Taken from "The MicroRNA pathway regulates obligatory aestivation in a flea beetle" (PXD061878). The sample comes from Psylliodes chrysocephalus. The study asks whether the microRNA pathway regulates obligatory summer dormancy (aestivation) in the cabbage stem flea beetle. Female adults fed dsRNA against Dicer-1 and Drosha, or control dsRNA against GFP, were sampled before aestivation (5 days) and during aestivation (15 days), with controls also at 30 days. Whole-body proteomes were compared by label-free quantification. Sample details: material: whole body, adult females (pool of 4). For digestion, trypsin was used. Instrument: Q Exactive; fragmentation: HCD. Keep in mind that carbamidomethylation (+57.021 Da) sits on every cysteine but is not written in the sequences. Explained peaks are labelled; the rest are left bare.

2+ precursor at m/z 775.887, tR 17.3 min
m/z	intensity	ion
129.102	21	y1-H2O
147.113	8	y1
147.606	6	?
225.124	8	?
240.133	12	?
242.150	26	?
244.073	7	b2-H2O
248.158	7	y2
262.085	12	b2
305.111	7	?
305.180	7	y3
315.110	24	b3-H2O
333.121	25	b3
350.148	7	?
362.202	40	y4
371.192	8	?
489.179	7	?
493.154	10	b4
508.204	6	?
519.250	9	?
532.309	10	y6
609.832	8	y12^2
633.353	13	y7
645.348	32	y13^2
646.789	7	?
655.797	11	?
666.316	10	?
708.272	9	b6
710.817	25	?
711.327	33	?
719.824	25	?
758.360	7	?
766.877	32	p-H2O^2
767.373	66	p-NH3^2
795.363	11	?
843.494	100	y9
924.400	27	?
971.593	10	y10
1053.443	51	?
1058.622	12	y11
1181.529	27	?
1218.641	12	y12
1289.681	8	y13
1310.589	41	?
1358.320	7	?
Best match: CTACSKPITGIGGTK
Conf.: 99%
Alternative assignments: none
Formula: C63H111N19O22S2
Bond coverage: 11 of 14
Species: Psylliodes chrysocephalus
Stretches of unproven order: C1-T2, P7-I8, G10-I11